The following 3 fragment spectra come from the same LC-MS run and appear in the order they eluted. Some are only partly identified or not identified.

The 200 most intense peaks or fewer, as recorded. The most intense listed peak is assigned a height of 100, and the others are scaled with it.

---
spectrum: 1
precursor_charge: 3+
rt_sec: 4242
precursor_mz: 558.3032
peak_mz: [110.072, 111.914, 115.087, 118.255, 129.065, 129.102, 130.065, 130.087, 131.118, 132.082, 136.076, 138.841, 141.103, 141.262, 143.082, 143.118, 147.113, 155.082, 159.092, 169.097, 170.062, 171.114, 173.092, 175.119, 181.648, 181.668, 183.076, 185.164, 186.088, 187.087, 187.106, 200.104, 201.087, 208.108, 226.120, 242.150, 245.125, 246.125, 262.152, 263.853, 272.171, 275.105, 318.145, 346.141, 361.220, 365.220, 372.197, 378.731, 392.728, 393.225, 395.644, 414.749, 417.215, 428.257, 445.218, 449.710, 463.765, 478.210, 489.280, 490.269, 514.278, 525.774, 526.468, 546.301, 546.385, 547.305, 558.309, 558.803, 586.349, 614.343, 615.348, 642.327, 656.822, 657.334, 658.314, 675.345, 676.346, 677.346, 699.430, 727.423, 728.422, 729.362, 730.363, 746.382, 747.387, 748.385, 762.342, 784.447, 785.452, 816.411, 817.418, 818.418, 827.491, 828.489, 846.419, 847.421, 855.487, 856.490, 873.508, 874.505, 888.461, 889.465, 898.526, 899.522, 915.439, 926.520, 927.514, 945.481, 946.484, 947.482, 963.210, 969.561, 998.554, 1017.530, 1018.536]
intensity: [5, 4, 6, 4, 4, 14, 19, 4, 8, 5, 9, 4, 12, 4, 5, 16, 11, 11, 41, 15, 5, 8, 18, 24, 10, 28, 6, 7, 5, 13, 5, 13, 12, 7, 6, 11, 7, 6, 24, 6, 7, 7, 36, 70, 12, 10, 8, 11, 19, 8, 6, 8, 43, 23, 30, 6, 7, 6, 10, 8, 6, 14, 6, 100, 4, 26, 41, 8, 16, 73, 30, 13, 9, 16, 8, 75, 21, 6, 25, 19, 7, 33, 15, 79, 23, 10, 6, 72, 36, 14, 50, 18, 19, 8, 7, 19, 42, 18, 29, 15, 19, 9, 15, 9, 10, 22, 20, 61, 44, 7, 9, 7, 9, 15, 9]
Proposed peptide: RIGTWIGAAAEGQVSR with an M+1 precursor (99%)
PTMs: none
Elemental formula: C72H118N24O22
Share of listed intensity explained: 60%
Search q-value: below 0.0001
Protein match: Alkyl hydroperoxide reductase Rv2159c (Rv2159c, O06218)
Residues whose order the peaks leave open: R1-W5
Fragment annotation: 175.12 y(1) +R, 262.15 y(2) +S, 361.22 y(3) +V, 489.28 y(4) +Q, 546.30 y(5) +G, 675.35 y(6) +E, 746.38 y(7) +A, 817.42 y(8) +A, 888.46 y(9) +A, 945.48 y(10) +G, 614.34 b(5), 727.42 b(6) +I, 784.45 b(7) +G, 392.73 b(7)^2, 855.49 b(8) +A, 926.52 b(9) +A, 463.77 b(9)^2, 245.13 y(2)-NH3, 657.33 y(6)-H2O, 658.31 y(6)-NH3, 586.35 a(5), 699.43 a(6), 827.49 a(8), 898.53 a(9), 115.09 int. AA-CO, 129.07 int. GA, 143.08 int. AA, 143.12 int. IG-CO, 171.11 int. IG, 173.09 int. AE-CO, 183.08 int. AE-H2O, 186.09 int. GQ, 200.10 int. GAA, 201.09 int. AE, 242.15 int. IGA, 159.09 W immonium, 547.31 y(5) 13C, 615.35 b(5) 13C, 676.35 y(6) 13C, 677.35 y(6) 13C2, 728.42 b(6) 13C, 747.39 y(7) 13C, 748.39 y(7) 13C2, 785.45 b(7) 13C, 818.42 y(8) 13C, 828.49 a(8) 13C, 856.49 b(8) 13C, 889.47 y(9) 13C, 899.52 a(9) 13C, 946.48 y(10) 13C, 947.48 y(10) 13C2

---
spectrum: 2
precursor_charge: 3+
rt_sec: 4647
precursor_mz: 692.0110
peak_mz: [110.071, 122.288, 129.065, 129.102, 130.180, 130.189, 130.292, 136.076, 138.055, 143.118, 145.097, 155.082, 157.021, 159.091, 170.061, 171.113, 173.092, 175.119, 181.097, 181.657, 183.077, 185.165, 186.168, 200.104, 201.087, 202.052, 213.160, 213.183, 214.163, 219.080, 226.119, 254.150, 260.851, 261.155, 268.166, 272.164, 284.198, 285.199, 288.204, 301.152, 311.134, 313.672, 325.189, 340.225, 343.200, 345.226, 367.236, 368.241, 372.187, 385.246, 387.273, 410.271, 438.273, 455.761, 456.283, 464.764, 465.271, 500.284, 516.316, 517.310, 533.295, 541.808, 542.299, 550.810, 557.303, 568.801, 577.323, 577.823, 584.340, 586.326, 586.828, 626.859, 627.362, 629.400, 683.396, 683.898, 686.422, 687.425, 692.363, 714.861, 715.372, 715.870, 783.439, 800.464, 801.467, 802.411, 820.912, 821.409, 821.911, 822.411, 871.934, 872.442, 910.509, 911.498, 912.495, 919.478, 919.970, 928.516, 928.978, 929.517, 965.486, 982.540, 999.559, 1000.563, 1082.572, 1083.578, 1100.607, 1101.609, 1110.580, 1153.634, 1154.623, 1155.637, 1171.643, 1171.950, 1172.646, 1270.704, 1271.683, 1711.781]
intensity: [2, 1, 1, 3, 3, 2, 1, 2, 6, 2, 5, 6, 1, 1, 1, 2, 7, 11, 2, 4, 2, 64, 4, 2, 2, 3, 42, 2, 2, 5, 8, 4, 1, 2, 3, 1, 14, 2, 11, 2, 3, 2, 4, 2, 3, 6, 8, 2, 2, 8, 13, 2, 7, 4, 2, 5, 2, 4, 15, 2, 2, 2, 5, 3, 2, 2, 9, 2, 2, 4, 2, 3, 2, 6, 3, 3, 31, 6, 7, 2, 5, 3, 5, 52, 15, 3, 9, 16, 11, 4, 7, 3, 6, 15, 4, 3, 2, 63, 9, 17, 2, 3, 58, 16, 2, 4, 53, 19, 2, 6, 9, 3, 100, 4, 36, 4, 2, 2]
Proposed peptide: AM[+15.9949]LTPDSDRITMPAPDGIR with an M+1 precursor (35%); other (65%)
Fragment annotation: 175.12 y(1) +R, 288.20 y(2) +I, 345.23 y(3) +G, 557.30 y(5) +PD, 820.91 y(15)^2, 219.08 b(2) +AM[+15.9949], 155.08 b(2)-CH4SO, 268.17 b(3)-CH4SO, 1711.78 b(16)-NH3, 821.41 y(15)^2 13C, 821.91 y(15)^2 13C2, 822.41 y(15)^2 13C3

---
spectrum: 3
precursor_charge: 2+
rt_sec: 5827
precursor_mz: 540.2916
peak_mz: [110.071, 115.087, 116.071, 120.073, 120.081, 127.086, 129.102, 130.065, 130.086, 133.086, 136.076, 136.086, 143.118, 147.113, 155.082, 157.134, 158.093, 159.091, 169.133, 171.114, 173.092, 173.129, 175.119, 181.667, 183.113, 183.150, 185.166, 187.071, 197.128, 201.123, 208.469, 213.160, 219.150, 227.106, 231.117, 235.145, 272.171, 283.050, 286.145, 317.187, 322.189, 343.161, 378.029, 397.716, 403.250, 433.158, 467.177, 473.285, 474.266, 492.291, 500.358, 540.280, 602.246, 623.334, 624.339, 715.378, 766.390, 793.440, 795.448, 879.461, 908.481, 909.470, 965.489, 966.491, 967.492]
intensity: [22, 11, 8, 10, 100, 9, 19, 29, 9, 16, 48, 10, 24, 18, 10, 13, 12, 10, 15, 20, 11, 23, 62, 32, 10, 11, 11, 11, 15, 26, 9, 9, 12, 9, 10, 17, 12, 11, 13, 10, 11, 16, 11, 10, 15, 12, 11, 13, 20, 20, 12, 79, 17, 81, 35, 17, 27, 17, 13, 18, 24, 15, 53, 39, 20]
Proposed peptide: LGDGIMAVFR with an M+1 precursor (99%)
PTMs: none
Elemental formula: C48H79N13O13S
Share of listed intensity explained: 41%
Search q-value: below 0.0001
Protein match: Adenylate cyclase (ATP pyrophosphate-lyase) (Adenylyl cyclase) (Rv1647, P94982)
Residues whose order the peaks leave open: A7-V8
Fragment annotation: 175.12 y(1) +R, 322.19 y(2) +F, 492.29 y(4) +AV, 623.33 y(5) +M, 793.44 y(7) +GI, 908.48 y(8) +D, 965.49 y(9) +G, 171.11 b(2) +LG, 286.15 b(3) +D, 343.16 b(4) +G, 158.09 y(1)-NH3, 143.12 a(2), 120.08 F immonium, 624.34 y(5) 13C, 966.49 y(9) 13C, 967.49 y(9) 13C2

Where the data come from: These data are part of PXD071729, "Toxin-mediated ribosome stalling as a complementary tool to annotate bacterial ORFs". The sample material stems from Mycobacterium tuberculosis H37Rv. Proteins were digested with trypsin. Measured on Orbitrap Eclipse.